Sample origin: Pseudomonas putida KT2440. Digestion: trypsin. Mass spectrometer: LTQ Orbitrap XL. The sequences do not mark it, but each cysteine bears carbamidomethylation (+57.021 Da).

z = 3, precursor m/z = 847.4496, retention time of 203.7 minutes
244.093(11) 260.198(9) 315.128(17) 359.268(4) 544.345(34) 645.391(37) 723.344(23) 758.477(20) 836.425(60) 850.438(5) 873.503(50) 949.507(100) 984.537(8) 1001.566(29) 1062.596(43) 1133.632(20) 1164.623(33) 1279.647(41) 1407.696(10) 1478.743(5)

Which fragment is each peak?
244.09 [int QD], 260.20 [y2], 315.13 [int AQD], 359.27 [y3], 544.35 [y5], 645.39 [y6], 723.34 [b7], 758.48 [y7], 836.43 [b8], 873.50 [y8], 949.51 [b9], 984.54 [y9-NH3], 1001.57 [y9], 1062.60 [b10], 1133.63 [b11], 1164.62 [y10], 1279.65 [y11], 1407.70 [y12], 1478.74 [y13]

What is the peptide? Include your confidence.
VSGHLNDILLAQDYQDLTGQVIK
Reliability: almost certain, 99%

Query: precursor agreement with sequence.
That is an error of -0.5 ppm, since the calculated m/z is 847.4500.